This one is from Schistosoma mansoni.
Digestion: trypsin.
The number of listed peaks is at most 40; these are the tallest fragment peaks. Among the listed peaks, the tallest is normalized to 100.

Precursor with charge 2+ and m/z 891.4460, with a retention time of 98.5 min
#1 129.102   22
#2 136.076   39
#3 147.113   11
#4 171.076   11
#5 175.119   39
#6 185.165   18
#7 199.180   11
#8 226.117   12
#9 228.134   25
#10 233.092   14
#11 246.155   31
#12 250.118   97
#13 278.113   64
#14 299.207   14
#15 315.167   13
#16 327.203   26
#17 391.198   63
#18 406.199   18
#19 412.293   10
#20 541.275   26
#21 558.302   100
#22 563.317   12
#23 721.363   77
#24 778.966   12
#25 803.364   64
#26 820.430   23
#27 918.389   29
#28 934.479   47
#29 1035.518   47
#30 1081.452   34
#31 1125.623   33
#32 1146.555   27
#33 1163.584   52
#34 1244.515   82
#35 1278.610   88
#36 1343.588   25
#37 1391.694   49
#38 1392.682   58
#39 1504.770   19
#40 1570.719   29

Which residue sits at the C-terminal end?
R, that is, arginine.

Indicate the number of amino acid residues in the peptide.
Peptide length = 15 residues.

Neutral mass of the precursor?
1780.877 Da, found by subtracting 1.00728 from the m/z and multiplying the difference by 2.

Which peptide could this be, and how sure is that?
NYILDQTNVYPSAQR (99%)

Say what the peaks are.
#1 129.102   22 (?)
#2 136.076   39 (Imm-Y)
#3 147.113   11 (?)
#4 171.076   11 (?)
#5 175.119   39 (y1)
#6 185.165   18 (?)
#7 199.180   11 (?)
#8 226.117   12 (?)
#9 228.134   25 (?)
#10 233.092   14 (?)
#11 246.155   31 (?)
#12 250.118   97 (a2)
#13 278.113   64 (b2)
#14 299.207   14 (?)
#15 315.167   13 (int TNV)
#16 327.203   26 (?)
#17 391.198   63 (b3)
#18 406.199   18 (?)
#19 412.293   10 (?)
#20 541.275   26 (y5-17)
#21 558.302   100 (y5)
#22 563.317   12 (?)
#23 721.363   77 (y6)
#24 778.966   12 (?)
#25 803.364   64 (?)
#26 820.430   23 (y7)
#27 918.389   29 (?)
#28 934.479   47 (y8)
#29 1035.518   47 (y9)
#30 1081.452   34 (?)
#31 1125.623   33 (?)
#32 1146.555   27 (y10-17)
#33 1163.584   52 (y10)
#34 1244.515   82 (?)
#35 1278.610   88 (y11)
#36 1343.588   25 (?)
#37 1391.694   49 (y12)
#38 1392.682   58 (?)
#39 1504.770   19 (y13)
#40 1570.719   29 (?)
Further peaks fit a co-eluting peptide: LVGGLVYYDGQQEDAR (2+, m/z 891.94): y2 246.155, b4 327.203, y7 803.364, y8 918.389, y9 1081.452, y10 1244.515, y11 1343.588, y14 1570.719